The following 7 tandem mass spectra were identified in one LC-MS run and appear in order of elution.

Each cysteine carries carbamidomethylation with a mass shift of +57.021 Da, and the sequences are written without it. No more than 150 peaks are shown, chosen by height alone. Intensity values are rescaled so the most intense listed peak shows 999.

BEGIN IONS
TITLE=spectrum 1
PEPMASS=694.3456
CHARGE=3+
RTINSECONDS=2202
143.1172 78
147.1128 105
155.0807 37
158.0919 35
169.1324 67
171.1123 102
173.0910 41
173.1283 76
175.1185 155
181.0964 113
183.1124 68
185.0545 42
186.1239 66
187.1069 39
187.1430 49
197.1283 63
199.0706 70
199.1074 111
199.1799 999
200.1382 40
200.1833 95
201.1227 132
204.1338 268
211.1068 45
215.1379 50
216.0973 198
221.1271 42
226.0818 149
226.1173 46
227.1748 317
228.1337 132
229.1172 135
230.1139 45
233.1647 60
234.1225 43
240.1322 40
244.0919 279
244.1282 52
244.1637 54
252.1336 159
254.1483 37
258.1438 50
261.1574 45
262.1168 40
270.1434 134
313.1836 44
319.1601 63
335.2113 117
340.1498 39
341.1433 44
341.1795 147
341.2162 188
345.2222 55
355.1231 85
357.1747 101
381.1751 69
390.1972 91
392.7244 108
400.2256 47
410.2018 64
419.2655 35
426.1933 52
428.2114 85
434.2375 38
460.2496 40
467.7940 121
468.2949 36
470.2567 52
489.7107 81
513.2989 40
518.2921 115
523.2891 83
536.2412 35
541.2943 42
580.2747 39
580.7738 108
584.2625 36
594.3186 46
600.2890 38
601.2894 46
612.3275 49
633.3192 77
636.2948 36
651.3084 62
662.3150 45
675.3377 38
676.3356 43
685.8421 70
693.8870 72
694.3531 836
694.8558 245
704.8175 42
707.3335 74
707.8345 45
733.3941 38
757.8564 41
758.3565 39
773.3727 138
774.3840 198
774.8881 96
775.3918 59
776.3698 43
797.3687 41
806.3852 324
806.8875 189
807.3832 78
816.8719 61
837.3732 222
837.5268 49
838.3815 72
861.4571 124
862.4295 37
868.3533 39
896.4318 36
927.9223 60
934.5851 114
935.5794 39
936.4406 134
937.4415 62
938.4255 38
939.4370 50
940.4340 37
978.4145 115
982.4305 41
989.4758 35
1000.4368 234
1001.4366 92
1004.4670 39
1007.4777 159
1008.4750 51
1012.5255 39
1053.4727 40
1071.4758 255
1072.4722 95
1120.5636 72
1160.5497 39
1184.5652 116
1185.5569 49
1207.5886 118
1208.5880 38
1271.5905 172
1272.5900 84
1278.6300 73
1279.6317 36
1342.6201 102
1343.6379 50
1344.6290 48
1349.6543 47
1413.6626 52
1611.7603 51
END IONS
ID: IINEPTAASLAYGM(+15.99)DKADGK
Reliability: 99%
Annotation:
m/z 147.1128: y1
m/z 204.1338: y2
m/z 319.1601: y3
m/z 390.1972: y4
m/z 518.2921: y5
m/z 633.3192: y6
m/z 837.3732: y8
m/z 1000.4368: y9
m/z 1071.4758: y10
m/z 536.2412: y10++
m/z 1184.5652: y11
m/z 1271.5905: y12
m/z 636.2948: y12++
m/z 1342.6201: y13
m/z 1413.6626: y14
m/z 707.3335: y14++
m/z 757.8564: y15++
m/z 1611.7603: y16
m/z 806.3852: y16++
m/z 927.9223: y18++
m/z 227.1748: b2
m/z 341.2162: b3
m/z 470.2567: b4
m/z 939.4370: b18++
m/z 186.1239: y2-H2O
m/z 187.1069: y2-NH3
m/z 773.3727: y8-CH4SO
m/z 936.4406: y9-CH4SO
m/z 982.4305: y9-H2O
m/z 1007.4777: y10-CH4SO
m/z 1053.4727: y10-H2O
m/z 1120.5636: y11-CH4SO
m/z 584.2625: y11-NH3++
m/z 1207.5886: y12-CH4SO
m/z 1278.6300: y13-CH4SO
m/z 675.3377: y14-CH4SO++
m/z 774.3840: y16-CH4SO++
m/z 199.1799: a2
m/z 226.1173: int TAA-H2O
m/z 230.1139: int AAS
m/z 244.0919: int ADG
m/z 244.1282: int TAA
m/z 252.1336: int PTA-H2O
m/z 270.1434: int PTA
m/z 341.1433: int NEP
m/z 341.1795: int PTAA
m/z 357.1747: int INE
m/z 428.2114: int PTAAS
m/z 541.2943: int PTAASL
m/z 200.1833: a2 13C
m/z 707.8345: y14++ 13C
m/z 758.3565: y15++ 13C
m/z 774.8881: y16-CH4SO++ 13C
m/z 775.3918: y16-CH4SO++ 13C2
m/z 806.8875: y16++ 13C
m/z 807.3832: y16++ 13C2
m/z 838.3815: y8 13C
m/z 937.4415: y9-CH4SO 13C
m/z 1001.4366: y9 13C
m/z 1008.4750: y10-CH4SO 13C
m/z 1072.4722: y10 13C
m/z 1208.5880: y12-CH4SO 13C
m/z 1272.5900: y12 13C
m/z 1279.6317: y13-CH4SO 13C

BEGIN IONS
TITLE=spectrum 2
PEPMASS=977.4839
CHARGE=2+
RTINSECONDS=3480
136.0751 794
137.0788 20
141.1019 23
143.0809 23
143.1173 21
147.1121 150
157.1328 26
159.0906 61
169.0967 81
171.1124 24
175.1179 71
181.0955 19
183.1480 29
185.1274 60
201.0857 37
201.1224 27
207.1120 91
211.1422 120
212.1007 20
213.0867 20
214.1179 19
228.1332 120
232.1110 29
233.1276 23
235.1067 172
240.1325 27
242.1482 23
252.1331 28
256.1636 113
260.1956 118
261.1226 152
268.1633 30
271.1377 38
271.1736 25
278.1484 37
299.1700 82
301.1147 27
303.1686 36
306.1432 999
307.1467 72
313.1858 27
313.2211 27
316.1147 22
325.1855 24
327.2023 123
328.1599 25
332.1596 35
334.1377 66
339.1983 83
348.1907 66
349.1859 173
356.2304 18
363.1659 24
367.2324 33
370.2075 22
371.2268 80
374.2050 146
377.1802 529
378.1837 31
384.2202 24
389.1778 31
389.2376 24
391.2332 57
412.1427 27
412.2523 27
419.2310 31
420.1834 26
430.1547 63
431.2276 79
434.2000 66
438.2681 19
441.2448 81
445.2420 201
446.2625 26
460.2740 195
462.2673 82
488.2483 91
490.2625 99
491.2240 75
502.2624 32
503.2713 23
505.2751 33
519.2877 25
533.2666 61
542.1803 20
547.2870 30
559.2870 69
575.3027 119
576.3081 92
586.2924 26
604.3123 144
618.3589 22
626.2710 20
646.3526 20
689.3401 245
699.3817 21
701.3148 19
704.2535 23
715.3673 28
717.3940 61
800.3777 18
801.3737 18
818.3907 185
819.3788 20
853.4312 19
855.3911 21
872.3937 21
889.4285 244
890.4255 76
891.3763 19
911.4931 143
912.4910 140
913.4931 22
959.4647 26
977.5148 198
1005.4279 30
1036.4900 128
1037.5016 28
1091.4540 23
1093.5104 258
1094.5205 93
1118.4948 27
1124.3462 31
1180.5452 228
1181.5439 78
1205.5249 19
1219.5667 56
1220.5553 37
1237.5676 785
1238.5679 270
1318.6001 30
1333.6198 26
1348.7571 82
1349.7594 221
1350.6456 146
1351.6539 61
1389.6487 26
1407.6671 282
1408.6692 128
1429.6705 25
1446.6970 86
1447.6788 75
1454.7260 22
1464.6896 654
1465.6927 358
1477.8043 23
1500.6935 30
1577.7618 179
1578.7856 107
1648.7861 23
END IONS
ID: AAYALGGLGSGFAENDAELK
Reliability: 99%
Annotation:
m/z 147.1121: y1
m/z 260.1956: y2
m/z 389.2376: y3
m/z 460.2740: y4
m/z 575.3027: y5
m/z 689.3401: y6
m/z 818.3907: y7
m/z 889.4285: y8
m/z 1036.4900: y9
m/z 1093.5104: y10
m/z 1180.5452: y11
m/z 1237.5676: y12
m/z 1350.6456: y13
m/z 1407.6671: y14
m/z 1464.6896: y15
m/z 1577.7618: y16
m/z 143.0809: b2
m/z 306.1432: b3
m/z 377.1802: b4
m/z 490.2625: b5
m/z 547.2870: b6
m/z 604.3123: b7
m/z 717.3940: b8
m/z 371.2268: y3-H2O
m/z 800.3777: y7-H2O
m/z 872.3937: y8-NH3
m/z 1219.5667: y12-H2O
m/z 1333.6198: y13-NH3
m/z 1389.6487: y14-H2O
m/z 1447.6788: y15-NH3
m/z 586.2924: b7-H2O
m/z 699.3817: b8-H2O
m/z 278.1484: a3
m/z 349.1859: a4
m/z 462.2673: a5
m/z 519.2877: a6
m/z 576.3081: a7
m/z 143.1173: int LG-CO
m/z 157.1328: int AL-CO
m/z 171.1124: int LG
m/z 185.1274: int AL
m/z 201.0857: int AE
m/z 207.1120: int AY-CO
m/z 228.1332: int LGG
m/z 235.1067: int AY
m/z 242.1482: int ALG
m/z 299.1700: int ALGG
m/z 301.1147: int NDA
m/z 316.1147: int DAE
m/z 348.1907: int YAL
m/z 363.1659: int SGFA
m/z 430.1547: int AEND
m/z 136.0751: Y immonium
m/z 137.0788: Y immonium 13C
m/z 307.1467: b3 13C
m/z 378.1837: b4 13C
m/z 801.3737: y7-H2O 13C
m/z 890.4255: y8 13C
m/z 1037.5016: y9 13C
m/z 1094.5205: y10 13C
m/z 1181.5439: y11 13C
m/z 1238.5679: y12 13C
m/z 1351.6539: y13 13C
m/z 1408.6692: y14 13C
m/z 1465.6927: y15 13C

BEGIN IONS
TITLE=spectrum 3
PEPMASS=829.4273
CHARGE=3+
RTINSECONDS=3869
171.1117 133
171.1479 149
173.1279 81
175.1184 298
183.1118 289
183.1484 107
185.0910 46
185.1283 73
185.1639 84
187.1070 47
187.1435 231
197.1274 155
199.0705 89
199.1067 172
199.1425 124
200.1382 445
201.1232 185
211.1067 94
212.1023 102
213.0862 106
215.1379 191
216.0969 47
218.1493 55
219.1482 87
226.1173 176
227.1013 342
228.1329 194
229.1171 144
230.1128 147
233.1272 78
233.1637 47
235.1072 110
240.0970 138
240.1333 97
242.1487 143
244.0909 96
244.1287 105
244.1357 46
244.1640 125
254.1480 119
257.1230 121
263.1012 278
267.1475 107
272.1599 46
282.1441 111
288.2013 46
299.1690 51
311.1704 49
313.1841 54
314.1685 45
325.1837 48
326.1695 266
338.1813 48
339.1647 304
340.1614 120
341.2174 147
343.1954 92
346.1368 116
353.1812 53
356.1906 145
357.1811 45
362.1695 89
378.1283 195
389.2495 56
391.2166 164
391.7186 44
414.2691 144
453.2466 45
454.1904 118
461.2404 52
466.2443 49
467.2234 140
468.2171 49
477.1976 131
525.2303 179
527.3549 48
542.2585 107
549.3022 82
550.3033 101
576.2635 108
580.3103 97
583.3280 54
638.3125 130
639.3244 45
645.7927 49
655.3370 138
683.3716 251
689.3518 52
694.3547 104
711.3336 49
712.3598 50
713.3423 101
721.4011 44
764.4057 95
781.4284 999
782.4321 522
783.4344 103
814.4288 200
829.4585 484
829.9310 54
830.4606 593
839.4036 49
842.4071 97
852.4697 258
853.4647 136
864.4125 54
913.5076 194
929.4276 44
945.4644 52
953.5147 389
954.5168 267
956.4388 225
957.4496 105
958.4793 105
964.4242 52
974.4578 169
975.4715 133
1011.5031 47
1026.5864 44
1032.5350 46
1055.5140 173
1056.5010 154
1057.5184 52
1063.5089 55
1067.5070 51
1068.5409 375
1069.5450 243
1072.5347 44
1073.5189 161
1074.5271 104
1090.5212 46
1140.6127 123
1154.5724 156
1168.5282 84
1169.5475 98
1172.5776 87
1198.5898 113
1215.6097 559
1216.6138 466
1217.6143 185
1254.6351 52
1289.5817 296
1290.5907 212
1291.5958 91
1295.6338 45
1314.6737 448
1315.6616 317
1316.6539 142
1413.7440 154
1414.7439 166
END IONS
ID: QVQQLDFDVVVFDTAPTGHTLR
Reliability: 99%
Annotation:
m/z 175.1184: y1
m/z 288.2013: y2
m/z 389.2495: y3
m/z 583.3280: y5
m/z 781.4284: y7
m/z 391.2166: y7++
m/z 852.4697: y8
m/z 953.5147: y9
m/z 1068.5409: y10
m/z 1215.6097: y11
m/z 1314.6737: y12
m/z 1413.7440: y13
m/z 814.4288: y15++
m/z 945.4644: y17++
m/z 228.1329: b2
m/z 356.1906: b3
m/z 712.3598: b6
m/z 974.4578: b8
m/z 1073.5189: b9
m/z 1172.5776: b10
m/z 764.4057: y7-NH3
m/z 1198.5898: y11-NH3
m/z 1057.5184: y19-NH3++
m/z 211.1067: b2-NH3
m/z 338.1813: b3-H2O
m/z 339.1647: b3-NH3
m/z 466.2443: b4-H2O
m/z 467.2234: b4-NH3
m/z 580.3103: b5-NH3
m/z 694.3547: b6-H2O
m/z 842.4071: b7-NH3
m/z 956.4388: b8-H2O
m/z 1055.5140: b9-H2O
m/z 1056.5010: b9-NH3
m/z 1154.5724: b10-H2O
m/z 1254.6351: b11-NH3
m/z 200.1382: a2
m/z 171.1117: int PT-CO
m/z 171.1479: int VV-CO
m/z 187.1435: int TL-CO
m/z 197.1274: int TL-H2O
m/z 199.1067: int PT
m/z 199.1425: int VV
m/z 201.1232: int LD-CO
m/z 215.1379: int TL
m/z 229.1171: int LD
m/z 235.1072: int DF-CO
m/z 242.1487: int QL
m/z 257.1230: int QQ
m/z 263.1012: int DF
m/z 314.1685: int DVV
m/z 362.1695: int FDV
m/z 378.1283: int DFD
m/z 461.2404: int FDVV
m/z 477.1976: int DFDV
m/z 391.7186: y7++ 13C
m/z 782.4321: y7 13C
m/z 783.4344: y7 13C2
m/z 954.5168: y9 13C
m/z 957.4496: b8-H2O 13C
m/z 1069.5450: y10 13C
m/z 1074.5271: b9 13C
m/z 1216.6138: y11 13C
m/z 1217.6143: y11 13C2
m/z 1414.7439: y13 13C

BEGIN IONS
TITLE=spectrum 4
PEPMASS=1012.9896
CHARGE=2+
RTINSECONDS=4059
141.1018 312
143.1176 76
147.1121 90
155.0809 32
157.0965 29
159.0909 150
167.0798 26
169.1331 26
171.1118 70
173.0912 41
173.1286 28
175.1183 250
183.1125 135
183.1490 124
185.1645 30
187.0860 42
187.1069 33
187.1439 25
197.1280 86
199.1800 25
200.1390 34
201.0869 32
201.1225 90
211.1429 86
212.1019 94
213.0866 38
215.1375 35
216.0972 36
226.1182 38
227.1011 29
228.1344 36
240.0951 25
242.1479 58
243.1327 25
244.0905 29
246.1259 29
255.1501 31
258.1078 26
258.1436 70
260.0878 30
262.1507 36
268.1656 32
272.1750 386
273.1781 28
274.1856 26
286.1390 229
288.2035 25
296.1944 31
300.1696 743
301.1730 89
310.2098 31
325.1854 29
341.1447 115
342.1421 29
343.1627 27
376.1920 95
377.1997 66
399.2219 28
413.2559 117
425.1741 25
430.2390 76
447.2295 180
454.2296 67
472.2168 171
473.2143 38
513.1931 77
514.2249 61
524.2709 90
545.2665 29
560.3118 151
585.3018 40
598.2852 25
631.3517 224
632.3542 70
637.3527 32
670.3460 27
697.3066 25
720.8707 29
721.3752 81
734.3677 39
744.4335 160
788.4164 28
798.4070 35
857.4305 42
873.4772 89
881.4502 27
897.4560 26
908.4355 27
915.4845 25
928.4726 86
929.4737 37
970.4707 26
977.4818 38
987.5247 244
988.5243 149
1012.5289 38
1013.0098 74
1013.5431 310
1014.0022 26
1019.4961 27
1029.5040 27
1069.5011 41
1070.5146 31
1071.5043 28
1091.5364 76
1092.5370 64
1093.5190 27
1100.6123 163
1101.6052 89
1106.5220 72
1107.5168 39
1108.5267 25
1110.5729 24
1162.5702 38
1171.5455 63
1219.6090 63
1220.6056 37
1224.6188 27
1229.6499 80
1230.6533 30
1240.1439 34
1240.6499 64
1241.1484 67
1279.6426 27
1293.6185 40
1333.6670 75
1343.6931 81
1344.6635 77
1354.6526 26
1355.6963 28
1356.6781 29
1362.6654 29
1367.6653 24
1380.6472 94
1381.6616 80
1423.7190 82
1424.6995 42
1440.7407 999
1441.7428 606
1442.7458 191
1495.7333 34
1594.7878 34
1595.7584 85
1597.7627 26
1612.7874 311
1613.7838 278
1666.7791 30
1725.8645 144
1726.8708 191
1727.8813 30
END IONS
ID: AGSGSATLSMAYAGYLFTEK
Reliability: 90%
Annotation:
m/z 147.1121: y1
m/z 524.2709: y4
m/z 637.3527: y5
m/z 857.4305: y7
m/z 928.4726: y8
m/z 1091.5364: y9
m/z 1162.5702: y10
m/z 1293.6185: y11
m/z 1380.6472: y12
m/z 1594.7878: y14
m/z 216.0972: b3
m/z 258.1436: y2-H2O
m/z 342.1421: b5-H2O
m/z 514.2249: b7-H2O
m/z 929.4737: y8 13C
m/z 1092.5370: y9 13C
m/z 1381.6616: y12 13C

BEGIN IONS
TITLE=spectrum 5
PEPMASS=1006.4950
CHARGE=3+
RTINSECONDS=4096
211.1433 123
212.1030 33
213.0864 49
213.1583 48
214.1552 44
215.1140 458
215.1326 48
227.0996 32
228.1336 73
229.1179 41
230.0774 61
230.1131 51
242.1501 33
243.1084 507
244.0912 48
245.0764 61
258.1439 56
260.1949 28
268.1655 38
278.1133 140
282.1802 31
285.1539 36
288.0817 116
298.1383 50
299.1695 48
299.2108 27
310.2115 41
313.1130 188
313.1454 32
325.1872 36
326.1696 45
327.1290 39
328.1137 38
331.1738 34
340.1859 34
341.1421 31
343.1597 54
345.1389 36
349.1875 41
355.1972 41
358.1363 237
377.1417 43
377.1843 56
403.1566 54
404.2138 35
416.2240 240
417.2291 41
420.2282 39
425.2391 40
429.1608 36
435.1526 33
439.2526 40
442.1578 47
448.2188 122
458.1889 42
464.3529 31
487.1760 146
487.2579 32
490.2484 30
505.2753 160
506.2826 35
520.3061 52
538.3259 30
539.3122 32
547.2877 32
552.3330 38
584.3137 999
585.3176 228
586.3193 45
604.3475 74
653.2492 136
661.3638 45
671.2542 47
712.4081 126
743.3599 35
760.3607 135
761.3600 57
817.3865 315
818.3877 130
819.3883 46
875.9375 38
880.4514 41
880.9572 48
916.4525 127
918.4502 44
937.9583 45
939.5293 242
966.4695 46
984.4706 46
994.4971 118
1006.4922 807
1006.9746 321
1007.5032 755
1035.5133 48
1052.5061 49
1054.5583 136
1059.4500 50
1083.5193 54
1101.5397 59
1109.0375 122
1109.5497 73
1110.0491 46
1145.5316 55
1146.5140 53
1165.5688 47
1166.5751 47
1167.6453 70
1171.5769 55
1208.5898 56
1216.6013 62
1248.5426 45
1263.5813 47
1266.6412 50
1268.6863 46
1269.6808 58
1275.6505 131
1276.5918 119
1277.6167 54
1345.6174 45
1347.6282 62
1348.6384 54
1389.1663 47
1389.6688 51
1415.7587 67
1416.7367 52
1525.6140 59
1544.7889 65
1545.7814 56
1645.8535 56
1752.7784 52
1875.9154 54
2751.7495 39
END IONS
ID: GGYVAVETENPDLILVASGSEVGPCVDAAK
Reliability: 90%
Annotation:
m/z 404.2138: y4
m/z 760.3607: y7
m/z 817.3865: y8
m/z 916.4525: y9
m/z 1276.5918: y13
m/z 1347.6282: y14
m/z 1171.5769: y23++
m/z 278.1133: b3
m/z 377.1843: b4
m/z 448.2188: b5
m/z 547.2877: b6
m/z 1345.6174: b13
m/z 349.1875: a4
m/z 1006.4922: parent+++
m/z 761.3600: y7 13C
m/z 818.3877: y8 13C
m/z 819.3883: y8 13C2
m/z 1348.6384: y14 13C

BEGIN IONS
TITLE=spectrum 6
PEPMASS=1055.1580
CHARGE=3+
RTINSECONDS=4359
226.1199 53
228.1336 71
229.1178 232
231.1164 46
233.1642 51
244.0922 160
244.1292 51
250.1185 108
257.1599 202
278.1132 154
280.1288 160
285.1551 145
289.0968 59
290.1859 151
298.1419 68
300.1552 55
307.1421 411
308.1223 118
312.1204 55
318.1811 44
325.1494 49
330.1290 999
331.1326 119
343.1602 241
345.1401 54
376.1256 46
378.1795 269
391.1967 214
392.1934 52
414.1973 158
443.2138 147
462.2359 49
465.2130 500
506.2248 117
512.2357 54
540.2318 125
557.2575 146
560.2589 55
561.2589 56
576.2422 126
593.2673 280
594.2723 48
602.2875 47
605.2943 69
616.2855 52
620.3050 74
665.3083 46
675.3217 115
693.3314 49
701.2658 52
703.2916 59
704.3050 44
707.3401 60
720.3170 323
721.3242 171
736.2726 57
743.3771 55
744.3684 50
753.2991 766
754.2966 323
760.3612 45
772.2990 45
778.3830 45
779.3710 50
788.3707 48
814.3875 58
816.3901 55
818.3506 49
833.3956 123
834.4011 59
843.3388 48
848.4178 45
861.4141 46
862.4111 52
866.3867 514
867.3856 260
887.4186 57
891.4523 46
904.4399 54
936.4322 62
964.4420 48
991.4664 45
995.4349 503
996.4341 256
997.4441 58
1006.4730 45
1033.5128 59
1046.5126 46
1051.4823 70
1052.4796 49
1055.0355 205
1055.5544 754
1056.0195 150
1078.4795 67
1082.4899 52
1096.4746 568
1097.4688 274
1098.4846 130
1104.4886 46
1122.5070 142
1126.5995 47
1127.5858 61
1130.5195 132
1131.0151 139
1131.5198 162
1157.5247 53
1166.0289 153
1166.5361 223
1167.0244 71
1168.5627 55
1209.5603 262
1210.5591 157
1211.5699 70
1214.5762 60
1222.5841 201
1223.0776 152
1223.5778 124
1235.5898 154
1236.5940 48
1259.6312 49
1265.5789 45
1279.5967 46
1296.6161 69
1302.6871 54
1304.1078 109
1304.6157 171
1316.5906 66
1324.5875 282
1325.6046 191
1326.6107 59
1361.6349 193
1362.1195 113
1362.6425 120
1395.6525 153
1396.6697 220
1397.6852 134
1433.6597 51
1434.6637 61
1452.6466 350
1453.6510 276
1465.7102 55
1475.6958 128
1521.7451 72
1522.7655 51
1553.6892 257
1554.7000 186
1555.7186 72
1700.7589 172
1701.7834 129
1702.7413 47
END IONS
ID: DVDLNYLASQTDKFTGADLTEICQSACK
Reliability: 99%
Annotation:
m/z 307.1421: y2
m/z 378.1795: y3
m/z 465.2130: y4
m/z 593.2673: y5
m/z 753.2991: y6
m/z 866.3867: y7
m/z 995.4349: y8
m/z 1096.4746: y9
m/z 1209.5603: y10
m/z 1324.5875: y11
m/z 1452.6466: y13
m/z 1553.6892: y14
m/z 1700.7589: y15
m/z 1130.5195: y20++
m/z 1166.0289: y21++
m/z 1222.5841: y22++
m/z 1304.1078: y23++
m/z 330.1290: b3
m/z 443.2138: b4
m/z 557.2575: b5
m/z 720.3170: b6
m/z 833.3956: b7
m/z 904.4399: b8
m/z 991.4664: b9
m/z 576.2422: y5-NH3
m/z 736.2726: y6-NH3
m/z 1078.4795: y9-H2O
m/z 1157.5247: y21-NH3++
m/z 312.1204: b3-H2O
m/z 540.2318: b5-NH3
m/z 703.2916: b6-NH3
m/z 887.4186: b8-NH3
m/z 228.1336: int LN
m/z 229.1178: int DL
m/z 244.0922: int GAD
m/z 244.1292: int DK
m/z 250.1185: int NY-CO
m/z 278.1132: int NY
m/z 289.0968: int CQ
m/z 300.1552: int ADL
m/z 343.1602: int DLN
m/z 345.1401: int QTD
m/z 376.1256: int CQS
m/z 391.1967: int LNY
m/z 462.2359: int NYLA
m/z 506.2248: int DLNY
m/z 331.1326: b3 13C
m/z 594.2723: y5 13C
m/z 721.3242: b6 13C
m/z 754.2966: y6 13C
m/z 834.4011: b7 13C
m/z 867.3856: y7 13C
m/z 996.4341: y8 13C
m/z 997.4441: y8 13C2
m/z 1097.4688: y9 13C
m/z 1131.0151: y20++ 13C
m/z 1131.5198: y20++ 13C2
m/z 1166.5361: y21++ 13C
m/z 1210.5591: y10 13C
m/z 1211.5699: y10 13C2
m/z 1223.0776: y22++ 13C
m/z 1223.5778: y22++ 13C2
m/z 1304.6157: y23++ 13C
m/z 1453.6510: y13 13C
m/z 1554.7000: y14 13C

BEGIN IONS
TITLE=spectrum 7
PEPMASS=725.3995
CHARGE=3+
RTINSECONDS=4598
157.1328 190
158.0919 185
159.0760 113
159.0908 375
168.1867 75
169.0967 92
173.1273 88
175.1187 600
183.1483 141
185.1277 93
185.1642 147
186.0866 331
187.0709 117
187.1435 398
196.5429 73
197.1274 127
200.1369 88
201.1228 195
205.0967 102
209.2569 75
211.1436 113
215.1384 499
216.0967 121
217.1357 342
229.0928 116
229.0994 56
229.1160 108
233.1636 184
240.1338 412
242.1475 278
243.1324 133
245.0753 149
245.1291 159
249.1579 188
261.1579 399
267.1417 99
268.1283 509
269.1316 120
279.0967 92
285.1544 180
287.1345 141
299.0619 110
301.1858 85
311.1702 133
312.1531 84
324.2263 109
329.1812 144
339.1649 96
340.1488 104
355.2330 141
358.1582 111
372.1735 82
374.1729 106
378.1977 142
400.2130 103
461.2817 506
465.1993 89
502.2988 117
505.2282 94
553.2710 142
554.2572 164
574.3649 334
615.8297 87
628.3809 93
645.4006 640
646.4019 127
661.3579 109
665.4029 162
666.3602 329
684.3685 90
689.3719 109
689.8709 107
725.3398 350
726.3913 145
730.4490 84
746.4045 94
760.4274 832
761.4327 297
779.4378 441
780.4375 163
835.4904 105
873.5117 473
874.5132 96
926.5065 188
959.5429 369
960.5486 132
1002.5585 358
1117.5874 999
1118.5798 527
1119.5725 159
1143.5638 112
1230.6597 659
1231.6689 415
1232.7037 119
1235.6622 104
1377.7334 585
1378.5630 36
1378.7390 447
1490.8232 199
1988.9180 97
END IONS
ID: QGVASGAILFIDEIDAIGTKR
Reliability: 99%
Annotation:
m/z 175.1187: y1
m/z 461.2817: y4
m/z 574.3649: y5
m/z 645.4006: y6
m/z 760.4274: y7
m/z 873.5117: y8
m/z 1002.5585: y9
m/z 1117.5874: y10
m/z 1230.6597: y11
m/z 615.8297: y11++
m/z 1377.7334: y12
m/z 689.3719: y12++
m/z 1490.8232: y13
m/z 186.0866: b2
m/z 285.1544: b3
m/z 684.3685: b8
m/z 628.3809: y6-NH3
m/z 267.1417: b3-H2O
m/z 268.1283: b3-NH3
m/z 339.1649: b4-NH3
m/z 553.2710: b7-H2O
m/z 554.2572: b7-NH3
m/z 666.3602: b8-H2O
m/z 779.4378: b9-H2O
m/z 926.5065: b10-H2O
m/z 158.0919: a2
m/z 157.1328: int AI-CO
m/z 159.0760: int AS
m/z 185.1277: int AI
m/z 187.0709: int DA
m/z 201.1228: int ID-CO
m/z 215.1384: int EI-CO
m/z 216.0967: int ASG
m/z 229.1160: int ID
m/z 233.1636: int LF-CO
m/z 242.1475: int GAI
m/z 243.1324: int EI
m/z 245.0753: int DE
m/z 261.1579: int LF
m/z 287.1345: int ASGA
m/z 329.1812: int SGAI
m/z 340.1488: int IDE-H2O
m/z 355.2330: int GAIL
m/z 358.1582: int IDE
m/z 505.2282: int FIDE
m/z 269.1316: b3-NH3 13C
m/z 646.4019: y6 13C
m/z 689.8709: y12++ 13C
m/z 761.4327: y7 13C
m/z 780.4375: b9-H2O 13C
m/z 874.5132: y8 13C
m/z 1231.6689: y11 13C
m/z 1378.7390: y12 13C

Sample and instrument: Origin (species): Phaeodactylum tricornutum. Recorded for this sample: material: cells. Digestion of the proteins employed trypsin. The peptides were measured on Q Exactive Plus.